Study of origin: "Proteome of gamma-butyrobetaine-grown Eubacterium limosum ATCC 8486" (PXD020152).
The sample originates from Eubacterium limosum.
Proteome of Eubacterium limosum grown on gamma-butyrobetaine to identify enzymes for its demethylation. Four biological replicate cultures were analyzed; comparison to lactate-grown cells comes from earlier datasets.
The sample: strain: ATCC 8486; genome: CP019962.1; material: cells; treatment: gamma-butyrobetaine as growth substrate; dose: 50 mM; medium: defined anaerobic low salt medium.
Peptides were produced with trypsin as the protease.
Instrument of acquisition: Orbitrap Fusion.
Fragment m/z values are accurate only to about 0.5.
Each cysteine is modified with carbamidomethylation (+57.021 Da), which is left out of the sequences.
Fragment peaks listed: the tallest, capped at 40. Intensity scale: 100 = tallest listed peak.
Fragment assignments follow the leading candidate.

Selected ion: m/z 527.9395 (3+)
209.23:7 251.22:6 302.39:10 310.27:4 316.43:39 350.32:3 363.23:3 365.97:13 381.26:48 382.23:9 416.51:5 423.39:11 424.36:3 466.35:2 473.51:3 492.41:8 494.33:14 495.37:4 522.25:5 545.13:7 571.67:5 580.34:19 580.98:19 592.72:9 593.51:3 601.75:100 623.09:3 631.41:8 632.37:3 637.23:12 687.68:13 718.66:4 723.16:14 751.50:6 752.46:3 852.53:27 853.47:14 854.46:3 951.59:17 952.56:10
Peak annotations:
- y2 +YK, 310.27
- y3 +I, 423.39
- y6 +NVD, 751.50
- y7 +T, 852.53
- y8 +V, 951.59
- y9++ +H, 545.13
- y10++ +L, 601.75
- y12++ +GD, 687.68
- y13++ +A, 723.16
- b2 +HA, 209.23
- b4 +GD, 381.26
- b5 +L, 494.33
- b6 +H, 631.41
- b6++, 316.43
- b7++ +V, 365.97
- b8++ +T, 416.51
- b9++ +N, 473.51
- b11++ +VD, 580.34
- b12++ +I, 637.23
- b13++ +Y, 718.66
- b4-H2O, 363.23
- a5, 466.35
- b4 isotope, 382.23
- y3 isotope, 424.36
- b5 isotope, 495.37
- b6 isotope, 632.37
- y6 isotope, 752.46
- y7 isotope, 853.47
- y8 isotope, 952.56
Top candidate: HAGDLHVTNVDIYK
Estimated confidence: 99%
Calculated monoisotopic mass: 1580.7947 Da
Share of listed intensity explained: 85%
Backbone bonds with an ion: 11 of 13